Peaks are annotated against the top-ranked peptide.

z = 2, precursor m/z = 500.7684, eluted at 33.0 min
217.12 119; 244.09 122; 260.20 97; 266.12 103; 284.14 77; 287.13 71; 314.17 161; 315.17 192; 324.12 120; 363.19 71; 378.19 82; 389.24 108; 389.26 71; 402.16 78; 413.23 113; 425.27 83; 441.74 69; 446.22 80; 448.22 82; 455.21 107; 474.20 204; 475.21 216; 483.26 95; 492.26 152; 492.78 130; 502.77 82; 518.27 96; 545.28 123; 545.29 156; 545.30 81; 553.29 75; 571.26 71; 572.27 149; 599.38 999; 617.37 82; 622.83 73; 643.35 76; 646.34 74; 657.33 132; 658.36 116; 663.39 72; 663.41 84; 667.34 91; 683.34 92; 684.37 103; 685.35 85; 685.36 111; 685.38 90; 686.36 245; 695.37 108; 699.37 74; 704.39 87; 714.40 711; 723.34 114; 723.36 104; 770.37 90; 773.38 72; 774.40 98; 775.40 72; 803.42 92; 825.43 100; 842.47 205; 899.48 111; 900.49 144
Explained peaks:
m/z 260.20: y2
m/z 389.24: y3
m/z 599.38: y5
m/z 714.40: y6
m/z 842.47: y7
m/z 899.48: y8
m/z 287.13: b3
m/z 402.16: b4
m/z 825.43: y7-NH3
m/z 441.74: y8-NH3²⁺
m/z 723.34: b7-H2O
m/z 492.26: precursor-NH3²⁺
Possible sequences:
1. TGQDPLELK - 99%
Modified residues: none
Formula: C43H73N11O16
Precursor mass error: -1.4 ppm
Explained intensity: 34%
Cleavages seen: 6 of 8
Order taken from the database: P5-L6, L8-K9

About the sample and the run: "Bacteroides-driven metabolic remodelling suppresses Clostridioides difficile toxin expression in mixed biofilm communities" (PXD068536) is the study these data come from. Organism of origin: Phocaeicola dorei CL02T00C15. Recorded for this sample: strain: CL02T00C15; medium: SAB+ broth. Peptides were produced with trypsin as the protease. The data come from timsTOF Pro.